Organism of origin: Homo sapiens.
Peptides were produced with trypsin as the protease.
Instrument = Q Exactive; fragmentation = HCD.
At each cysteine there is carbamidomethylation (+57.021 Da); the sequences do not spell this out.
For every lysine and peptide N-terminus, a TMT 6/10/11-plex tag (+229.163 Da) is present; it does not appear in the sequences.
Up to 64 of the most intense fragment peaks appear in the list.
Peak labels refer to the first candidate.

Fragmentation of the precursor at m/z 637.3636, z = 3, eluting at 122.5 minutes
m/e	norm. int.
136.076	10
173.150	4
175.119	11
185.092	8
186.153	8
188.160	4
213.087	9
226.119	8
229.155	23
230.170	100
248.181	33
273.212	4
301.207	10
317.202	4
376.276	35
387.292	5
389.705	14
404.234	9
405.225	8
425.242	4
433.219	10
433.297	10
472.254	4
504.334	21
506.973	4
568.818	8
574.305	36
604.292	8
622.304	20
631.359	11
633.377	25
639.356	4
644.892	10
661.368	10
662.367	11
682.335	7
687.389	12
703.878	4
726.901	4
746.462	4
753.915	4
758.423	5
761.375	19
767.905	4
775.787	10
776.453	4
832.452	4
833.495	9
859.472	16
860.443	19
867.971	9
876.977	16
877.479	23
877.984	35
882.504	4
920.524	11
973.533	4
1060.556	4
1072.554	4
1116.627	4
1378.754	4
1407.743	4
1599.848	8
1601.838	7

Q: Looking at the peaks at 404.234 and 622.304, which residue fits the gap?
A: The observed gap, 218.070, agrees with the residue mass of tryptophan (W) with dioxidation, 218.069.

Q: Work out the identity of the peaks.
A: 230.170 -> whole tag, 317.202 -> b1, 376.276 -> y1, 389.705 -> b4^2, 404.234 -> b2, 504.334 -> y2, 574.305 -> b8-NH3^2, 604.292 -> b3-H2O, 622.304 -> b3, 631.359 -> parent-H2O^3, 633.377 -> y3, 639.356 -> b9^2, 644.892 -> y9^2, 703.878 -> b10^2, 746.462 -> y4, 761.375 -> b4-NH3, 767.905 -> b11^2, 833.495 -> y5, 860.443 -> b5-NH3, 877.479 -> b5, 920.524 -> y6, 973.533 -> b6-NH3, 1060.556 -> b7-NH3

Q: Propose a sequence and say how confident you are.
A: SSW[Dioxidation]RVISSIEQK [probable]

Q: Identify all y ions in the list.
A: y1, y2, y3, y4, y5, y6 and y9.